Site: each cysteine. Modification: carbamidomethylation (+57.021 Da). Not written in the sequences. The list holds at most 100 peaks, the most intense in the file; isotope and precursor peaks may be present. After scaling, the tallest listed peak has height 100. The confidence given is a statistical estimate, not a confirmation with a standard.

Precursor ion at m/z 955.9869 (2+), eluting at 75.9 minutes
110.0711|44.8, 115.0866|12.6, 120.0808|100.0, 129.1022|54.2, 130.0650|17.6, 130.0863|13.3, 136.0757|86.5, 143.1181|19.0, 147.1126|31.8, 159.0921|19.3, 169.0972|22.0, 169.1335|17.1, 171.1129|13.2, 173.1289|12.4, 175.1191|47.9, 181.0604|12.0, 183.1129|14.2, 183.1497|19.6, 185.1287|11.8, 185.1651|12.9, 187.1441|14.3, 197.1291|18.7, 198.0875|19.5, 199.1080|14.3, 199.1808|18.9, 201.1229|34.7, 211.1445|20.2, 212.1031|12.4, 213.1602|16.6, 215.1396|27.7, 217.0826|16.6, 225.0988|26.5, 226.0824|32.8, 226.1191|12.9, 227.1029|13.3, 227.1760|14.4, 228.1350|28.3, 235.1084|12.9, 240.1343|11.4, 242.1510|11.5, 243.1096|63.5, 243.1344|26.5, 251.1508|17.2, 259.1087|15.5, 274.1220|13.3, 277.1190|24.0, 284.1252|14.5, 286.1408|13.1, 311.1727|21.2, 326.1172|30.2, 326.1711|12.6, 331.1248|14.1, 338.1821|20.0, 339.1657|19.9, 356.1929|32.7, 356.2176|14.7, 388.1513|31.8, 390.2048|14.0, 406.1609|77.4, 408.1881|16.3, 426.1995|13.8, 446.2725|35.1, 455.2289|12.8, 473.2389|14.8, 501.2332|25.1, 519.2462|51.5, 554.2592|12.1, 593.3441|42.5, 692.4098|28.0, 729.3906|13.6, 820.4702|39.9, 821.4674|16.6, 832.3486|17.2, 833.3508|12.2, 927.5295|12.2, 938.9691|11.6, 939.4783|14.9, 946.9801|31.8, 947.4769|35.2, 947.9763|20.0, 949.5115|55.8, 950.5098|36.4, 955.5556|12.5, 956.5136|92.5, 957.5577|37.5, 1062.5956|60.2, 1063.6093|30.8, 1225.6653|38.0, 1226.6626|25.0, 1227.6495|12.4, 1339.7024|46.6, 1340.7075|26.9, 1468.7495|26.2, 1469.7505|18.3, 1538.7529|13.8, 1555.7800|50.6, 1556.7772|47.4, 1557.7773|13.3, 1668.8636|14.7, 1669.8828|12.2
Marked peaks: {"175.1191": "y1 +R", "446.2725": "y4 +SAL", "593.3441": "y5 +F", "692.4098": "y6 +V", "820.4702": "y7 +Q", "949.5115": "y8 +E", "1062.5956": "y9 +L", "1225.6653": "y10 +Y", "1339.7024": "y11 +N", "1468.7495": "y12 +E", "1555.7800": "y13 +S", "1668.8636": "y14 +I", "243.1096": "b2 +QN", "356.1929": "b3 +I", "1538.7529": "y13-NH3", "225.0988": "b2-H2O", "226.0824": "b2-NH3", "338.1821": "b3-H2O", "339.1657": "b3-NH3", "426.1995": "b4-NH3", "554.2592": "b5-H2O", "832.3486": "b7-NH3", "946.9801": "prec-H2O++", "173.1289": "int IS-CO", "183.1129": "int IS-H2O", "185.1287": "int AL", "201.1229": "int IS", "215.1396": "int LE-CO", "217.0826": "int SE", "228.1350": "int NI", "235.1084": "int FS", "243.1344": "int LE", "331.1248": "int SEN", "120.0808": "imm(F)", "136.0757": "imm(Y)", "821.4674": "y7 isotope", "833.3508": "b7-NH3 isotope", "947.4769": "prec-H2O++ isotope", "947.9763": "prec-H2O++ 2nd isotope", "950.5098": "y8 isotope", "1226.6626": "y10 isotope", "1340.7075": "y11 isotope", "1469.7505": "y12 isotope", "1556.7772": "y13 isotope", "1557.7773": "y13 2nd isotope"}
Call: QNISENYLEQVFSALR
Estimated confidence: secure
Elemental formula: C84H131N23O28 | Calculated monoisotopic mass: 1909.9534 Da | Explained intensity: 54% | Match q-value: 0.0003 | Order taken from the database: Q1-N2, S13-L15

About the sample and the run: The digest was prepared with trypsin. Fragmentation: HCD; instrument: Orbitrap Exploris 480.